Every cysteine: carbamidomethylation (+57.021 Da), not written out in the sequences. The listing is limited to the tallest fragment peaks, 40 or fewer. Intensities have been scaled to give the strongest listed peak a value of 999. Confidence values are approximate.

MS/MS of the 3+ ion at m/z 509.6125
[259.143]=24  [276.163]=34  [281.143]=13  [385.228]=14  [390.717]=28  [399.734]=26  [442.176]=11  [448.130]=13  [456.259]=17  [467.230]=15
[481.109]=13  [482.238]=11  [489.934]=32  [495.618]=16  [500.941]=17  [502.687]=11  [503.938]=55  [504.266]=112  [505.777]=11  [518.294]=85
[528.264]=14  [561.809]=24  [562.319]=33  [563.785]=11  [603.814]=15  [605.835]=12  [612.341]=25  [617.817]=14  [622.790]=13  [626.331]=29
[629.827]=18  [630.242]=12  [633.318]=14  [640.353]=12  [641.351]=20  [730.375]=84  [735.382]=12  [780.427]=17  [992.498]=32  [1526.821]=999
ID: RIWGQRPDLETR
Conf.: 99%
Modifications: none; Formula: C66H107N23O19; Precursor mass error: +2.8 ppm; Explained intensity: 75%; Bonds covered: 6 of 11; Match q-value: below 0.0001; From protein: Two-component response regulator (CCNA_03434, A0A0H3CD95)
Assigned peaks: 1526.82 is precursor | 518.29 is y4 | 730.38 is y6 | 503.94 is precursor-NH3^3 | 276.16 is y2 | 992.50 is b8-NH3 | 626.33 is b10^2 | 390.72 is b6-NH3^2 | 561.81 is b9^2 | 259.14 is y2-NH3 | 641.35 is b5 | 780.43 is b6-NH3 | 528.26 is int WGQR | 617.82 is b10-NH3^2 | 633.32 is y5

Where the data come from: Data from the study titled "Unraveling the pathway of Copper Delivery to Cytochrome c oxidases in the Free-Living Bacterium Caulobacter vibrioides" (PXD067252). This one is from Caulobacter vibrioides NA1000. Sample details: strain: NA1000; material: whole cells. Protein cleavage by trypsin. Analysis was carried out on timsTOF Pro.